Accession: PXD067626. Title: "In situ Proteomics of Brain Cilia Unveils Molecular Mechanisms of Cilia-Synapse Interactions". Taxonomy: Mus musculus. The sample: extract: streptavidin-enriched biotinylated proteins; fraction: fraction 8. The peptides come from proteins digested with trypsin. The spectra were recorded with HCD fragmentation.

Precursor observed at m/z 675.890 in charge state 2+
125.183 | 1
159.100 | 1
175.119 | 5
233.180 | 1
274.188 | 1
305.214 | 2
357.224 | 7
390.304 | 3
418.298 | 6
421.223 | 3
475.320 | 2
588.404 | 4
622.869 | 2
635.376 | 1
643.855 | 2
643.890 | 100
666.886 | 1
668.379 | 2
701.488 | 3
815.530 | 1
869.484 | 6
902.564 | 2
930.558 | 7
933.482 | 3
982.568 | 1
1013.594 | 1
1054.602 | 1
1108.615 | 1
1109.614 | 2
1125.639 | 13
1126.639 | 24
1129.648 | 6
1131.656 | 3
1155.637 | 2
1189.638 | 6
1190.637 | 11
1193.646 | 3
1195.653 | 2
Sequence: (tmtpro)-IGLINDM(ox)VR
Probability: 99%
PTMs: a TMTpro tag on the N-terminus and oxidation on M7
Molecular formula: C52[13C]7H104N14[15N]2O17S
Explained intensity: 65%
From protein: Eukaryotic translation initiation factor 3 subunit A (Eif3a, P23116)
Location: 368-376
Taxon: Mus musculus
Neutral mass: 1349.765 Da
Peak labels: y1 at 175.119, y2 at 274.188, y3 at 421.223, y8 at 933.482, b1 at 418.298, b2 at 475.320, b3 at 588.404, b4 at 701.488, b5 at 815.530, b6 at 930.558, y3-CH4SO at 357.224, y8-CH4SO at 869.484, b7-CH4SO at 1013.594, a1 at 390.304, a6 at 902.564, prec-CH4SO++ at 643.890, prec-H2O++ at 666.886, tag ion at 305.214